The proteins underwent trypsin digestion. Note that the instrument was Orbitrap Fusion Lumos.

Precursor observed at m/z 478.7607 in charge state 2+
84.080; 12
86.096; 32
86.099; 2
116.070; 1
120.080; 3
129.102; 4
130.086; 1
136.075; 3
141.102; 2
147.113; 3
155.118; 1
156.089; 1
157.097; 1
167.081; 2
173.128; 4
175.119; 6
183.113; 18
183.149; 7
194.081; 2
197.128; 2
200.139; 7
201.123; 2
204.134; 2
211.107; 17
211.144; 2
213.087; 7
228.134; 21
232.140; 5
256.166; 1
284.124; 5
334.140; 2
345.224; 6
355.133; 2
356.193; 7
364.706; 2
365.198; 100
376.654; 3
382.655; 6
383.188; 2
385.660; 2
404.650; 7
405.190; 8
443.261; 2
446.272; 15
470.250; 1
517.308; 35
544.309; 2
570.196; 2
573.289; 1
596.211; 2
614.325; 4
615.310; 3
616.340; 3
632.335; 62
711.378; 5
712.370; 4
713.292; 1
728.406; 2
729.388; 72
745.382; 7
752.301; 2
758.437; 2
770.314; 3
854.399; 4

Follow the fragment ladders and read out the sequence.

Precursor neutral mass is 955.507 Da (m/z 478.7607, charge state 2+).

Stepping through the y ions from the C-terminus, beginning from water plus a proton (19.018):
y1 175.119: +156.101 = R
y2 232.140: +57.021 = G
y3 345.224: +113.084 = L/I
y4 446.272: +101.048 = T
y5 517.308: +71.036 = A
y6 632.335: +115.027 = possibly D
y7 729.388: +97.053 = P
MH+ minus the last y ion: 227.13 = a gap (could be A + R, or L/I + N, or Q + V, in either order)

These singly charged ions give only part of the sequence: <gap 227.13>P<gap 115.027>ATLGR. Each L may be isoleucine.

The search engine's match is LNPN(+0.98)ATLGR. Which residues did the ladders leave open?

Gap 227.13 -> LN (227.127)
Gap 115.027 -> N(+0.98) (115.027)
The whole peptide comes to 955.509 Da, against 955.507 measured.

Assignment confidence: 99%
Peak assignments:
  86.10 immonium L/I
  175.12 y1
  200.14 a2
  211.11 b2-NH3
  213.09 internal-PN(+0.98)
  228.13 b2
  232.14 y2
  284.12 internal-PN(+0.98)A
  345.22 y3
  356.19 y7-H2O²⁺
  365.20 y7²⁺
  446.27 y4
  470.25 prec-NH3²⁺
  517.31 y5
  614.33 y6-H2O
  615.31 y6-NH3
  632.34 y6
  711.38 y7-H2O
  729.39 y7